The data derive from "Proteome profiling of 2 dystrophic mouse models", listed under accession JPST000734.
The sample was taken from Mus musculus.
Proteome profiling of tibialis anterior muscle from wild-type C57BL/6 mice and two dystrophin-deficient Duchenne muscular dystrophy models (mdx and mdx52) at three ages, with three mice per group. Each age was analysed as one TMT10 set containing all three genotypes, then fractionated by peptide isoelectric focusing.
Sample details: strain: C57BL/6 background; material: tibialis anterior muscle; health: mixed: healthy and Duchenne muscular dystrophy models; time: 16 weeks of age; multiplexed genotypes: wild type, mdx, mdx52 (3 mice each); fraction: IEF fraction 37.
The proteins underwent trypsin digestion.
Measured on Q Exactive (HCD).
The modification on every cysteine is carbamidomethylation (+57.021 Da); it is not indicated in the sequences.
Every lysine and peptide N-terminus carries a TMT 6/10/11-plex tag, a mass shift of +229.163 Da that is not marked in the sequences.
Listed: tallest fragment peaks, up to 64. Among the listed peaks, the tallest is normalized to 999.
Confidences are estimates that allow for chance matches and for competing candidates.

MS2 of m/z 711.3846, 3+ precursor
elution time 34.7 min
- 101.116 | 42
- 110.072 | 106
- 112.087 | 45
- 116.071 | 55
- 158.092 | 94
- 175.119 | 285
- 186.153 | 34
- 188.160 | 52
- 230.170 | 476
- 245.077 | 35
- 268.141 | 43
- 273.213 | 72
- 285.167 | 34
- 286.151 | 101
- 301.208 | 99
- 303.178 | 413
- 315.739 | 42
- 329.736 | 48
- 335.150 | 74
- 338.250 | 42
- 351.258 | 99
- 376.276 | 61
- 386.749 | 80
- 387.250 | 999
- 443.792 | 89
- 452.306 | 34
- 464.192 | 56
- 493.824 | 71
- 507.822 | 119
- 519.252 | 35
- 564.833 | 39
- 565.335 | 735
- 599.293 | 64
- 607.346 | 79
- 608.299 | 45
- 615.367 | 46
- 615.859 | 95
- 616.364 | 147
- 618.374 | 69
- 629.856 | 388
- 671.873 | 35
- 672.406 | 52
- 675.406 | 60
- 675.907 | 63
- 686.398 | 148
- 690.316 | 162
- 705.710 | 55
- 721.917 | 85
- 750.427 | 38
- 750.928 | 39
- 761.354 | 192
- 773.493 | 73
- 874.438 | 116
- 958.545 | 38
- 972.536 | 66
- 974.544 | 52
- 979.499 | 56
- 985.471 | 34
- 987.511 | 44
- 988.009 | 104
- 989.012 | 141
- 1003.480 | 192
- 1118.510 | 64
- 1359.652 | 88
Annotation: y1 +R (175.119), y2 +Q (303.178), y4 +SE (519.252), y6 +GN (690.316), y7 +A (761.354), y8 +L (874.438), y9 +E (1003.480), y10 +D (1118.510), y12 +LQ (1359.652), b1 +A (301.208), b2(2+) +K (329.736), b3 +D (773.493), b3(2+) (387.250), b4(2+) +L (443.792), b5(2+) +Q (507.822), b6(2+) +D (565.335), b7(2+) +E (629.856), b8(2+) +L (686.398), b9(2+) +A (721.917), b10(2+) +G (750.427), y1-NH3 (158.092), y2-H2O (285.167), y2-NH3 (286.151), y9-H2O (985.471), a1 (273.213), parent-NH3(3+) (705.710), DE internal (245.077), immonium R-NH3 (112.087), whole tag (230.170), b10(2+) isotope (750.928)
Best candidate: AKDLQDELAGNSEQR (almost certain, 99%)
PTMs: only the fixed ones
Molecular formula: C83[13C]8H152N24[15N]2O32
Calculated mass: 2131.1275 Da
Intensity explained: 71%
Protein's organism: Mus musculus